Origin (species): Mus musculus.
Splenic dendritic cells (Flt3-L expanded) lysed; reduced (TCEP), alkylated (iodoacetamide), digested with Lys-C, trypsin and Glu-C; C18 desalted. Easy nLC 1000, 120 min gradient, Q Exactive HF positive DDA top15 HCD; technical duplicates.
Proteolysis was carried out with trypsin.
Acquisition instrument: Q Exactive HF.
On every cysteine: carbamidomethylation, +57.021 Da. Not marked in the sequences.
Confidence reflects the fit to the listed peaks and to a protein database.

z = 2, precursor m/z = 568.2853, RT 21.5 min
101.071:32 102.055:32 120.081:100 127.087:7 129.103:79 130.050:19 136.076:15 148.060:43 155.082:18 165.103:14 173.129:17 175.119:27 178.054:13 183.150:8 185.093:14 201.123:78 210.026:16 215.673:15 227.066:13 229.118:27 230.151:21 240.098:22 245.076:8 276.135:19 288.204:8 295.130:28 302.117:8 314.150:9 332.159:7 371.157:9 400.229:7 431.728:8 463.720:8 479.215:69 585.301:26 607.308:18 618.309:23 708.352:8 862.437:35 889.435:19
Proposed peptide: VEQATKPSFE
Assignment confidence: confident, 99%
Matched intensity: 55% | Bonds covered: 6 of 9 | Specificity: one end was not made by the enzyme
Peaks accounted for:
immonium F	120.081
a(2)	201.123
y(4)	479.215
y(1)	148.060
immonium Q	101.071
immonium E	102.055
y(2)	295.130
b(2)	229.118
internal TK	230.151
y(1)-H2O	130.050
y(8)-H2O	889.435
y(5)	607.308
internal PS	185.093
internal PSF-H2O	314.150
y(6)	708.352
internal PSF	332.159